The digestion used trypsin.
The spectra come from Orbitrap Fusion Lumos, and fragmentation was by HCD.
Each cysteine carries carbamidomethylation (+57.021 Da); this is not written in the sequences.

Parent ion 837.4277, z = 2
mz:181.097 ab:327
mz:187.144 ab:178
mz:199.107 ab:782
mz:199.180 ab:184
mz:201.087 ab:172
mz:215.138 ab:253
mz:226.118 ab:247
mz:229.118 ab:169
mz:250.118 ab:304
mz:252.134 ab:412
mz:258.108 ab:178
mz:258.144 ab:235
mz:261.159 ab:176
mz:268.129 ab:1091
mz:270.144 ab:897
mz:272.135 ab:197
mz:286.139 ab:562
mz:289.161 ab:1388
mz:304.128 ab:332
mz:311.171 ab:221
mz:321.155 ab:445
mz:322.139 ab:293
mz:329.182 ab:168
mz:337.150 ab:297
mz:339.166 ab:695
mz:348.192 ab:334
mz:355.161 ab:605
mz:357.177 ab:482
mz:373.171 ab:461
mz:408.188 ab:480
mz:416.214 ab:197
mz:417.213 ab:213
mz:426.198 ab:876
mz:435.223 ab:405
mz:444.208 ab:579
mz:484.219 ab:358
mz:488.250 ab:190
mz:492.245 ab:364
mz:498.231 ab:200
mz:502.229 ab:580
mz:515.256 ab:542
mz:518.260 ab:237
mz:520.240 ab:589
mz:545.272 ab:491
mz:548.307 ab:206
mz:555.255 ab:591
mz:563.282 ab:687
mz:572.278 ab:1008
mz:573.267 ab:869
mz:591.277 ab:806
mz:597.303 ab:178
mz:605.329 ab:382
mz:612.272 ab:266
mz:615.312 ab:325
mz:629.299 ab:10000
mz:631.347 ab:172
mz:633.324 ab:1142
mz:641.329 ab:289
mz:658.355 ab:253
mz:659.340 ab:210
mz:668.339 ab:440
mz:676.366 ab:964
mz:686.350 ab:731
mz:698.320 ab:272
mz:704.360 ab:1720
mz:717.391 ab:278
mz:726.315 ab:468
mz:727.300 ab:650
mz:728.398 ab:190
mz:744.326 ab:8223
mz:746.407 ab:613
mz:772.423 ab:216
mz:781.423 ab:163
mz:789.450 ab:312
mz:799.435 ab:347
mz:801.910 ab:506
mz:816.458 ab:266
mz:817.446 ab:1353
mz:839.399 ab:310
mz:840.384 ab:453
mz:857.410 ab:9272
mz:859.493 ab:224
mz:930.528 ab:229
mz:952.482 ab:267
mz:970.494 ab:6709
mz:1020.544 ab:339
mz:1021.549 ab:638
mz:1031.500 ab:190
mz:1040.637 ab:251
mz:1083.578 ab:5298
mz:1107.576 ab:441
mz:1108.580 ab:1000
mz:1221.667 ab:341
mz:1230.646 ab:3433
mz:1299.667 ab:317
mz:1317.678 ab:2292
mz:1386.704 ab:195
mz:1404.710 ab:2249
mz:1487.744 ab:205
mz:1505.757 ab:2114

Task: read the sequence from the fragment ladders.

The precursor at m/z 837.4277 with charge 2+ has a neutral mass of 1672.841 Da.

y ions in order from the C-terminus, measured from water plus a proton (19.018):
y2 289.161: +270.143 = a gap, perhaps N + R
y4 515.256: +226.095 = a gap, perhaps E + P
y5 572.278: +57.022 = G
y6 629.299: +57.021 = G
y7 744.326: +115.027 = tentatively D
y8 857.410: +113.084 = L/I
y9 970.494: +113.084 = L/I
y10 1083.578: +113.084 = L/I
y11 1230.646: +147.068 = F
y12 1317.678: +87.032 = S
y13 1404.710: +87.032 = S
y14 1505.757: +101.047 = T
Whole peptide (MH+) minus the last y ion: 168.09 = a gap, perhaps A + P

Beginning at a proton (1.007), read the b ions from the N-terminus:
b ion 270.144: +269.137 = a stretch that the mass alone does not identify
b ion 357.177: +87.033 = S
b ion 444.208: +87.031 = S
b ion 591.277: +147.069 = F
b ion 704.360: +113.083 = L/I
b ion 817.446: +113.086 = L/I
b ion 930.528: +113.082 = L/I

Reading, N- to C-terminus: <gap 168.09>TSSFLLL<gap 115.027>GG<gap 226.095><gap 270.143> (unresolved stretches are given as masses). I and L are not distinguished.

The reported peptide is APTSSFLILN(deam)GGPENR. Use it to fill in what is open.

The gap of 168.09 is AP, calculated 168.090.
The gap of 115.027 is N(deam), calculated 115.027.
The gap of 226.095 is PE, calculated 226.095.
The gap of 270.143 is NR, calculated 270.144.
Total: 1672.842 Da calculated, 1672.841 Da from the precursor.

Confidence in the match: 99%
Identified fragments: y2 = 289.161 | y4 = 515.256 | y5 = 572.278 | y6 = 629.299 | y7 = 744.326 | y8 = 857.410 | y9 = 970.494 | y10 = 1083.578 | y11 = 1230.646 | y12 = 1317.678 | y12^2 = 659.340 | y13 = 1404.710 | y14 = 1505.757 | y15^2 = 801.910 | b3 = 270.144 | b4 = 357.177 | b5 = 444.208 | b6 = 591.277 | b7 = 704.360 | b8 = 817.446 | b9 = 930.528 | y2-17 = 272.135 | y4-17 = 498.231 | y5-17 = 555.255 | y6-17 = 612.272 | y7-18 = 726.315 | y7-17 = 727.300 | y8-18 = 839.399 | y8-17 = 840.384 | y9-18 = 952.482 | y12-18 = 1299.667 | y13-18 = 1386.704 | y14-18 = 1487.744 | b3-18 = 252.134 | b4-18 = 339.166 | b5-18 = 426.198 | b6-18 = 573.267 | b7-18 = 686.350 | b8-18 = 799.435 | a4 = 329.182 | a5 = 416.214 | a6 = 563.282 | a7 = 676.366 | a8 = 789.450 | internal-PT-18 = 181.097 | internal-PT = 199.107 | internal-LN(deam) = 229.118 | internal-FL = 261.159 | internal-PTS-18 = 268.129 | internal-PTS = 286.139 | internal-SSF-18 = 304.128 | internal-SSF = 322.139 | internal-SFL = 348.192 | internal-PTSS = 373.171 | internal-SSFL = 435.223 | internal-PTSSF = 520.240 | internal-PTSSFL = 633.324